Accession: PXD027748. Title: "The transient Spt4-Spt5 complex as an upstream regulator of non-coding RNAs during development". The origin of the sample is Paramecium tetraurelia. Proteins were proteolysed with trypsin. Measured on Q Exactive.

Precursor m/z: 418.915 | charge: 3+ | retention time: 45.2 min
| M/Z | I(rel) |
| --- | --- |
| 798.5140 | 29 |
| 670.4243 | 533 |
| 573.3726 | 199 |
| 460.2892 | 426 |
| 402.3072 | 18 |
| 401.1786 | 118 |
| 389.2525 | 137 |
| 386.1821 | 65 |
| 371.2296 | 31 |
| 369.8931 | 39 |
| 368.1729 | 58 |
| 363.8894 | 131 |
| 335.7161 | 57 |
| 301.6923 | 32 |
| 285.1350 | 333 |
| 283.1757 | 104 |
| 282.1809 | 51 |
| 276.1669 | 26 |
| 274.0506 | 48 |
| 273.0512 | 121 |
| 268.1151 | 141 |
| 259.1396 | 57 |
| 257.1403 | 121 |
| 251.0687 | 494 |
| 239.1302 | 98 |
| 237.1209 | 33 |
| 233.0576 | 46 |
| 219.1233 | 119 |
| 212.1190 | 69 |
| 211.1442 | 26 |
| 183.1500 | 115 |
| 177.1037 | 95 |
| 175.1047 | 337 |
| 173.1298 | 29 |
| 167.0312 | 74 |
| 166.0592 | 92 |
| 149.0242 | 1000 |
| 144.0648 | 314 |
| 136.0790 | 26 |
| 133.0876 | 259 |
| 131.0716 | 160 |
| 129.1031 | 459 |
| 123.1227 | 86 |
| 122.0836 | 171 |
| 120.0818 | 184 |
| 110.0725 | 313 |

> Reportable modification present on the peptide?
Modifications to report: none.

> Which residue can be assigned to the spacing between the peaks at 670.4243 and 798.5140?
The match is lysine (K): gap 128.0897, residue mass 128.0950.

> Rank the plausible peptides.
FHTAKPLALTR (confidence 99%)

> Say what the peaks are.
H immonium	110.0725
F immonium	120.0818
a2	257.1403
y2-NH3	259.1396
y2	276.1669
internal-PLA	282.1809
b2	285.1350
y6++	335.7161
b3-H2O	368.1729
y10+++	369.8931
b3	386.1821
y3	389.2525
y4	460.2892
y5	573.3726
y6	670.4243
y7	798.5140